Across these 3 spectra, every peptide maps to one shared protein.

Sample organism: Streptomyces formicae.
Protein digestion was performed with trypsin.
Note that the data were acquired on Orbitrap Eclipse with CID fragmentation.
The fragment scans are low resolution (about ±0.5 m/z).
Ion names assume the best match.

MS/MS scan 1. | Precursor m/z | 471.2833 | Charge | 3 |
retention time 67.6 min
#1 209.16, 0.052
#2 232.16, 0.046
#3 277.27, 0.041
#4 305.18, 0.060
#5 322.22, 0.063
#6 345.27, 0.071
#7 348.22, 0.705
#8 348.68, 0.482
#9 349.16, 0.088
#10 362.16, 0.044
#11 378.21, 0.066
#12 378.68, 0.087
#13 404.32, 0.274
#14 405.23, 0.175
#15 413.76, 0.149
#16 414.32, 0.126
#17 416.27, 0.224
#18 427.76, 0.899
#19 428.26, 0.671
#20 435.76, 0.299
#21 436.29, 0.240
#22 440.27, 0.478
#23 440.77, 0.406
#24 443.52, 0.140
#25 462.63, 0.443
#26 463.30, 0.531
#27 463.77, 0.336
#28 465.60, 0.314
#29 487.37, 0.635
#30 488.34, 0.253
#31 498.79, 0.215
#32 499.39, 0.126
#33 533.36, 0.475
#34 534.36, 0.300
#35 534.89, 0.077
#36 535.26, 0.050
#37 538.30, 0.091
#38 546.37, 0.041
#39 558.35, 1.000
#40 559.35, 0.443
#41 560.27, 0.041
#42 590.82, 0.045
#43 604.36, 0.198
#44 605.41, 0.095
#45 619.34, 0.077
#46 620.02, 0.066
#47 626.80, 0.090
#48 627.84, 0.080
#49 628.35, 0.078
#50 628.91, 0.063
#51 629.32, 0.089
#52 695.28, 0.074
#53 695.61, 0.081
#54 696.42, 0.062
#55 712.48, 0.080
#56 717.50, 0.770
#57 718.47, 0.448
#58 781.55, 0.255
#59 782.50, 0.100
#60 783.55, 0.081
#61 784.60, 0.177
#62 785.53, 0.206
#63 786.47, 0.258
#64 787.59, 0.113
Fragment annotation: 232.16 (y2); 345.27 (y3); 416.27 (y4); 487.37 (y5); 558.35 (y6); 695.28 (y7); 348.22 (y7²⁺); 440.27 (y9²⁺); 533.36 (b2); 604.36 (b3); 717.50 (b4); 427.76 (b5²⁺); 463.30 (b6²⁺); 498.79 (b7²⁺); 590.82 (b9²⁺); 619.34 (b10²⁺); 465.60 (p-H2O³⁺); 488.34 (y5 isotope); 559.35 (y6 isotope); 605.41 (b3 isotope); 718.47 (b4 isotope)
Candidate peptides:
* (tmtpro)-LDALHAAALGR (prob. 0.99)

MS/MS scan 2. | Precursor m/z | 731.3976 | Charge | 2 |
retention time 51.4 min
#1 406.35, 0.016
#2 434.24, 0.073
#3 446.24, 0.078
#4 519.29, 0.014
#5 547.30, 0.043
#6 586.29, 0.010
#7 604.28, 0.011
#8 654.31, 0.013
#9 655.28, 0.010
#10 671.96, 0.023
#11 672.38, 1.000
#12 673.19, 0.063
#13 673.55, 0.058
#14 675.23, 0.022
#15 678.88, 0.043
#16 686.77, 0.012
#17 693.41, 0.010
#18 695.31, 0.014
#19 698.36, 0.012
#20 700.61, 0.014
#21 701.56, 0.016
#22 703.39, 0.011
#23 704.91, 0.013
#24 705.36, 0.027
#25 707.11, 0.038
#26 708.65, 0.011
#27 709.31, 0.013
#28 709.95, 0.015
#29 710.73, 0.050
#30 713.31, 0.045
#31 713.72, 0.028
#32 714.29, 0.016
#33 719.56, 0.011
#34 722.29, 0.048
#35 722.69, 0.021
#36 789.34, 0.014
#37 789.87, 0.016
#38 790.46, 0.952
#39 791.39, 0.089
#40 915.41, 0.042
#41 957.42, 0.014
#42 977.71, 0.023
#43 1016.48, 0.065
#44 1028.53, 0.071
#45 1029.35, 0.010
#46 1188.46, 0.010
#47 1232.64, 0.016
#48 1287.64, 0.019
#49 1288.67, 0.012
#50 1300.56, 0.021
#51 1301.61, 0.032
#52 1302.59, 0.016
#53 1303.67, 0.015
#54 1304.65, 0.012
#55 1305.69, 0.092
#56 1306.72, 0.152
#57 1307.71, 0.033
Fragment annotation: 446.24 (y4); 672.38 (y6); 915.41 (y9); 1028.53 (y10); 434.24 (b1); 547.30 (b2); 675.23 (b4); 790.46 (b5); 1016.48 (b7); 722.29 (p-H2O²⁺); 673.19 (y6 isotope); 791.39 (b5 isotope); 1029.35 (y10 isotope)
Candidate peptides:
* (tmtpro)-EIGADPEATVR (prob. 0.99)

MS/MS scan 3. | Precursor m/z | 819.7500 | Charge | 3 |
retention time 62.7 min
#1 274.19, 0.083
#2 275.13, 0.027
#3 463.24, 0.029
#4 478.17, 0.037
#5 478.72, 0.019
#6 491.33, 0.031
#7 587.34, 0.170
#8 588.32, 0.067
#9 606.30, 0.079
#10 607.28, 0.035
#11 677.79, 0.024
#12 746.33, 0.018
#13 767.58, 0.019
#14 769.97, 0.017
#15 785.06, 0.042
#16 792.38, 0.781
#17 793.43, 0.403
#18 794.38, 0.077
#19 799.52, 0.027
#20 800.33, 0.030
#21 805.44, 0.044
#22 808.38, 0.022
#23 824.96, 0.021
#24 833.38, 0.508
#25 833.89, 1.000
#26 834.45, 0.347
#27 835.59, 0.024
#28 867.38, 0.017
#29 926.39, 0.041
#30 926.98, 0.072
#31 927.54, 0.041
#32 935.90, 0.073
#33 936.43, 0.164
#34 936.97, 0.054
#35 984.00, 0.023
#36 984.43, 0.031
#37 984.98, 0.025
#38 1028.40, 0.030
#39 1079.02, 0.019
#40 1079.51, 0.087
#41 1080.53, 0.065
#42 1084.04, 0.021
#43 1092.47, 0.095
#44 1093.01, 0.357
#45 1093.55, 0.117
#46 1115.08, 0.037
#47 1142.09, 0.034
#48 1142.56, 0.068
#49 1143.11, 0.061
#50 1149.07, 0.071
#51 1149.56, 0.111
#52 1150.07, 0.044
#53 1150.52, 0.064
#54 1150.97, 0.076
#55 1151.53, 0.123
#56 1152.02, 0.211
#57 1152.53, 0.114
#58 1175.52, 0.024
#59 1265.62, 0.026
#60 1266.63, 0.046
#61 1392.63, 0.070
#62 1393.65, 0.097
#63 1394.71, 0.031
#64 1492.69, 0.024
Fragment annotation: 274.19 (y2); 587.34 (y5); 799.52 (y7); 785.06 (y14²⁺); 833.89 (y15²⁺); 926.39 (y17²⁺); 491.33 (b1); 606.30 (b2); 792.38 (b4); 1175.52 (b8); 936.43 (b14²⁺); 1093.01 (b17²⁺); 1142.09 (b18²⁺); 1265.62 (y11-NH3); 463.24 (a1); 607.28 (b2 isotope); 793.43 (b4 isotope)
Candidate peptides:
* (tmtpro)-WDADPSQAPTERPDLAEVR (prob. 0.99)

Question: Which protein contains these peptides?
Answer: chorismate mutase (KY5_7676, A0A291QMI0).

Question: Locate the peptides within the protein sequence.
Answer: EIGADPEATVR (100-110), WDADPSQAPTERPDLAEVR (130-148), LDALHAAALGR (191-201).

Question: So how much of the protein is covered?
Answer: The protein has 215 residues and they cover 41 of them (19%).